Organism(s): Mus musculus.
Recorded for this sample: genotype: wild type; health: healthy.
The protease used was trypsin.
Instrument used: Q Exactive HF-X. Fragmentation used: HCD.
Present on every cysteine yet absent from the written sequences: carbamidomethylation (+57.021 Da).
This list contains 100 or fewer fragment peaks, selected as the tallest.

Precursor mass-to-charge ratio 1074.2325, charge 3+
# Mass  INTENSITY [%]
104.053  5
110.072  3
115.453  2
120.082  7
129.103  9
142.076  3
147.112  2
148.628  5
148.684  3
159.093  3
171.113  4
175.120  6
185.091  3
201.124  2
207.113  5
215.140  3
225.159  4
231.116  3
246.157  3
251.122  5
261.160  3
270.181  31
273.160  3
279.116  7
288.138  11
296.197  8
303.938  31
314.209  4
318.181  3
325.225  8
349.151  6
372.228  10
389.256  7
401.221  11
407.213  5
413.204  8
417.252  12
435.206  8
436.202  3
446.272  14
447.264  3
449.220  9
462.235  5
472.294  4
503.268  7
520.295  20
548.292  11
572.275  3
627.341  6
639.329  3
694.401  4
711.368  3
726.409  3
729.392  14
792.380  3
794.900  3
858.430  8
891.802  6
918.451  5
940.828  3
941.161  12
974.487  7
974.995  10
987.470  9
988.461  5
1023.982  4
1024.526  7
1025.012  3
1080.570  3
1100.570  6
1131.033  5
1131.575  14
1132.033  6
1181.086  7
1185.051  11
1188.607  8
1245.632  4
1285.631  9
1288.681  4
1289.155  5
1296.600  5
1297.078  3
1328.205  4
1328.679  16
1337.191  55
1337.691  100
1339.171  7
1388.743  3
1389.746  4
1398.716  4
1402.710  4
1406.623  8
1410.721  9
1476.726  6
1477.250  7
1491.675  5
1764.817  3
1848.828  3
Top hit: LGVMFPSLDTLVLANNHLNAIEEPADSLAR (near certain, 99%)
Modified residues: none
Chemical formula: C142H230N38O45S
Error: +4.9 ppm
Intensity explained: 55%
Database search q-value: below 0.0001
From protein: Tubulin-specific chaperone cofactor E-like protein (Tbcel, Q8C5W3)
Position in protein: 195-224
Species: Mus musculus
Peak identities: {"y1": 175.120, "y2": 246.157, "y4": 446.272, "y7": 729.392, "y8": 858.430, "y9": 987.470, "y10": 1100.570, "y12": 1285.631, "y13": 1398.716, "y18(2+)": 974.487, "y20(2+)": 1080.570, "y22(2+)": 1188.607, "y24(2+)": 1288.681, "y25(2+)": 1337.191, "y26(2+)": 1410.721, "b2": 171.113, "b3": 270.181, "b4": 401.221, "b5": 548.292, "y7-H2O": 711.368, "y25-H2O(2+)": 1328.205, "y25-NH3(2+)": 1328.679, "b6-H2O": 627.341, "a5": 520.295, "internal GVM": 288.138, "internal TLV-H2O": 296.197, "internal TLV": 314.209, "internal PSLD": 413.204, "internal GVMF": 435.206, "imm. M": 104.053, "imm. H": 110.072, "imm. F": 120.082, "y18(2+)+i": 974.995, "y25(2+)+i": 1337.691}